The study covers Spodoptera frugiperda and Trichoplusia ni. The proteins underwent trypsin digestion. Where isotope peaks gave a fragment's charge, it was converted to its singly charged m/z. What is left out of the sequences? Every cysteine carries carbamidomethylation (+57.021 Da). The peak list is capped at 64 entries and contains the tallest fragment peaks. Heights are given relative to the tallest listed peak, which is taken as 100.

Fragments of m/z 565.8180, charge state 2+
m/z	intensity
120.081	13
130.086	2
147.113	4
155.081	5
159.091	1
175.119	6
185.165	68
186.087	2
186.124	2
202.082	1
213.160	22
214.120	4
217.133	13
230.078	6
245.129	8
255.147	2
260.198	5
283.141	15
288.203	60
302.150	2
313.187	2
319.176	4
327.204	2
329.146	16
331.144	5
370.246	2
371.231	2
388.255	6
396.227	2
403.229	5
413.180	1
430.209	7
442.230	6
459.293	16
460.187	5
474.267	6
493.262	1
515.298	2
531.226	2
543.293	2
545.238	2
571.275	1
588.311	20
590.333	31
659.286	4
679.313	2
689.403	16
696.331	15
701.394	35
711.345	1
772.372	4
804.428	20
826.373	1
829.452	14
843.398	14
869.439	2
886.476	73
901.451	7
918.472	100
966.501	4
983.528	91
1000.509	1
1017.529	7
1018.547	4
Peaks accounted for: 147.113 [y(1) +K], 260.198 [y(2) +I], 388.255 [y(3) +Q], 459.293 [y(4) +A], 590.333 [y(5) +M], 689.403 [y(6) +V], 804.428 [y(7) +D], 918.472 [y(8) +N], 1017.529 [y(9) +V], 213.160 [b(2) +LV], 327.204 [b(3) +N], 442.230 [b(4) +D], 130.086 [y(1)-NH3], 370.246 [y(3)-H2O], 371.231 [y(3)-NH3], 901.451 [y(8)-NH3], 1000.509 [y(9)-NH3], 966.501 [b(9)-H2O], 185.165 [a(2)], 313.187 [internal AQI], 329.146 [internal VND], 331.144 [internal MAQ], 430.209 [internal VMAQ], 460.187 [internal NDVM]
Likeliest peptide: LVNDVMAQIK (confidence 0.99)
Modifications: none | Molecular formula: C49H87N13O15S | Calculated mass: 1129.6165 Da | Explained intensity: 44% | Backbone bonds with an ion: 9 of 9 | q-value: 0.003 | Measured neutral mass: 1129.621 Da | Residues the ladder does not order: none